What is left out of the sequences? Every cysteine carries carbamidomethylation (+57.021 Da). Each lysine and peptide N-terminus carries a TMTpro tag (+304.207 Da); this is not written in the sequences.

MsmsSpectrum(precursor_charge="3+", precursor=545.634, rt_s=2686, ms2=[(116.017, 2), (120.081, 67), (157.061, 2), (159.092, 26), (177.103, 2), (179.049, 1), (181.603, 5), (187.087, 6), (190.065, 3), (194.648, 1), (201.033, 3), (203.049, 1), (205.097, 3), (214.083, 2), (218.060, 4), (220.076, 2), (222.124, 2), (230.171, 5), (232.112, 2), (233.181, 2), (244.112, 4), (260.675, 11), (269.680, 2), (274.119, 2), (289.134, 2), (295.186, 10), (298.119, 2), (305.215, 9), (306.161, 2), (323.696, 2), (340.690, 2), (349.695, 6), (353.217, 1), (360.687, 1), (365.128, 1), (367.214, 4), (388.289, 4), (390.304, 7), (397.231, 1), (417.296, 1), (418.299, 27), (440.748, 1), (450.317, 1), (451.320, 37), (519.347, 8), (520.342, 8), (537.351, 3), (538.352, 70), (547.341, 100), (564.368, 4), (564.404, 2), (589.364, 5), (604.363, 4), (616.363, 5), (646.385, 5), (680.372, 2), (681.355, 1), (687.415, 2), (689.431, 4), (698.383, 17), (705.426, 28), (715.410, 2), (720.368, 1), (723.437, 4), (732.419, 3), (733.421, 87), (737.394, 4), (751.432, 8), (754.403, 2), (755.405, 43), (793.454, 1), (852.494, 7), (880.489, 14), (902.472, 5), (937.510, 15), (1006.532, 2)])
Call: LEWFGCSK
Confidence: 99%
Modified residues: only the fixed ones; Molecular formula: C63[13C]14H117N13[15N]4O19S; Calculated mass: 1633.8783 Da; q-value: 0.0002; Residues whose order the peaks leave open: none
Peak annotations: y1 451.32; y2 538.35; y2 2+ 269.68; y3 698.38; y3 2+ 349.70; y4 755.41; y5 902.47; b1 418.30; b2 547.34; b3 733.42; b4 880.49; b5 937.51; y2-H2O 520.34; y2-H2O 2+ 260.68; y3-H2O 680.37; y3-NH3 681.36; y3-H2O 2+ 340.69; y4-H2O 737.39; b3-H2O 715.41; a1 390.30; a2 519.35; a3 705.43; a4 852.49; int FG-CO 177.10; int GC-CO 190.07; int FG 205.10; int GC 218.06; int FGC 365.13; immonium F 120.08; immonium W 159.09; intact tag 305.22

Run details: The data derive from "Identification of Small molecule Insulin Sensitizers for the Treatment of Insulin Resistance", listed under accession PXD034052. Source organism: Mus musculus. Proteins were digested with trypsin. Instrument used: Orbitrap Eclipse. Fragmentation used: HCD.